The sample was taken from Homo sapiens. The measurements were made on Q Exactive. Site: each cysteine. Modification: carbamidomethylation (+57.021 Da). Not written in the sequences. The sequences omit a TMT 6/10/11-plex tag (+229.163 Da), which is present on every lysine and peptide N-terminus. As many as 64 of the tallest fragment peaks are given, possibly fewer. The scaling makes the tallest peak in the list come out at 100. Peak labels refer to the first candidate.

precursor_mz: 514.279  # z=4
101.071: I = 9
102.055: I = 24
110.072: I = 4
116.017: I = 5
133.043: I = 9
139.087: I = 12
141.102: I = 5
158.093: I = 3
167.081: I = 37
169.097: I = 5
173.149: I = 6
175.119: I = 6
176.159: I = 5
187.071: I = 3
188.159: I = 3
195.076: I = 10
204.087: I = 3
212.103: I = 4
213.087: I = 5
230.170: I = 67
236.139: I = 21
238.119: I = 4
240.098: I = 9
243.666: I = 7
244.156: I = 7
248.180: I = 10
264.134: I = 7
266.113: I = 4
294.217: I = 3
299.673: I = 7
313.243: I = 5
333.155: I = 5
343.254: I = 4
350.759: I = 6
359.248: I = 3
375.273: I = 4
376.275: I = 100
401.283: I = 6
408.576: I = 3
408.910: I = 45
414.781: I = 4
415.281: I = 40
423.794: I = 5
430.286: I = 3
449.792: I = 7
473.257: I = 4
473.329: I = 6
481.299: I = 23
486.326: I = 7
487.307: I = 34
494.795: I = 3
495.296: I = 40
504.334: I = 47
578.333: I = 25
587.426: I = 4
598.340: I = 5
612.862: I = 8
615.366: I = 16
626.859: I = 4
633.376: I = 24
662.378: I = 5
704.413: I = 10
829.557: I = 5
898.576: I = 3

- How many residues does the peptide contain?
  The peptide is 11 residues long.

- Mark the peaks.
  376.275 y1 | 230.170 whole tag | 504.334 y2 | 495.296 b4^2 | 415.281 b3^2 | 487.307 y2-17 | 578.333 b6-98^2 | 633.376 y3 | 102.055 imm. E | 615.366 y3-18 | 704.413 y4 | 133.043 imm. C(cam) | 101.071 imm. Q | 244.156 y2-17^2 | 486.326 y2-18 | 350.759 b2^2 | 141.102 int(PA-28) | 662.378 b8-98^2 | 169.097 int(PA) | 829.557 b3 | 626.859 b7-98^2 | 587.426 b1 | 294.217 b1^2 | 359.248 y1-17

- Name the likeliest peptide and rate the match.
  KLECPS(ph)PAEQK
Est. probability: 99%
Runners-up: none found

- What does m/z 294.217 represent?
  The peak at m/z 294.217 comes from b1^2, that is, the first residue (K), charge 2+.

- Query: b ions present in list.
  b1, b2, b3 and b4.